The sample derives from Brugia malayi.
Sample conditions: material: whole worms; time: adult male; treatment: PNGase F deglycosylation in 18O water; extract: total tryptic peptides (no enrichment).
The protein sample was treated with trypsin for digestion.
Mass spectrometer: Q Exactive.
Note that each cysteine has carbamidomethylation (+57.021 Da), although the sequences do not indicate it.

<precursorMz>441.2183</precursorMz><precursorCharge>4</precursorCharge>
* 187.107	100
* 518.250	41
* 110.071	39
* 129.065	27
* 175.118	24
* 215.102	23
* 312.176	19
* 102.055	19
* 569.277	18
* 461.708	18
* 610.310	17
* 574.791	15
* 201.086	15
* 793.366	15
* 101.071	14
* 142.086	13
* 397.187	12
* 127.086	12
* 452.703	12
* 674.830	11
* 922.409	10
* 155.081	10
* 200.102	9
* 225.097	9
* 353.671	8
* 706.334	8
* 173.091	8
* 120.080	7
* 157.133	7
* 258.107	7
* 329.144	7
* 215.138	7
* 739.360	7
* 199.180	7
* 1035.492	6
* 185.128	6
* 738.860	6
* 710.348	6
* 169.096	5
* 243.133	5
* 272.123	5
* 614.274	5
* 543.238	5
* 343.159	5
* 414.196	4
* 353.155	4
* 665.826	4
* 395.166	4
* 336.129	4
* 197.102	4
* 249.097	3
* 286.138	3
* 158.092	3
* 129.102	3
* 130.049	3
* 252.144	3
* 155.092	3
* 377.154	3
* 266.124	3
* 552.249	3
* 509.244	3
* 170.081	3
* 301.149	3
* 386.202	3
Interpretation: DVAGAEALLESHQEHR, probability 99%
PTMs: none | Elemental formula: C73H116N24O27 | Matched intensity: 89% | Bond coverage: 13 of 15 | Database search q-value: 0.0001 | Source protein: BMA-SPC-1 (Bma-spc-1, A0A0H5S2L4) | Protein positions: 409-424 | Protein's organism: Brugia malayi | Measured neutral mass: 1760.844 Da | Order not shown by the fragments: D1-V2, Q13-E14
What each peak is: 101.071 imm Q, 102.055 imm E, 110.071 imm H, 129.065 int. AG, 157.133 int. AL-CO, 158.092 y1-NH3+, 173.091 int. AE-CO, 175.118 y1+, 185.128 int. AL, 187.107 a2+, 197.102 int. SH-CO, 200.102 int. AGA, 201.086 int. AE, 215.102 b2+, 215.138 int. LE-CO, 225.097 int. SH, 243.133 int. LE, 258.107 int. QE, 266.124 int. HQ, 272.123 int. AEA, 286.138 b3+, 312.176 y2+, 329.144 int. AGAE, 343.159 b4+, 353.155 int. SHQ, 353.671 y5++, 377.154 int. HQE-H2O, 386.202 a5+, 395.166 int. HQE, 397.187 y6++, 414.196 b5+, 452.703 y7-H2O++, 461.708 y7++, 509.244 y8-H2O++, 518.250 y8++, 543.238 b6+, 552.249 y4-NH3+, 569.277 y4+, 574.791 y9++, 610.310 y10++, 614.274 b7+, 665.826 y11-H2O++, 674.830 y11++, 706.334 y5+, 710.348 y12++, 738.860 y13++, 739.360 y13++ isotope, 793.366 y6+, 922.409 y7+, 1035.492 y8+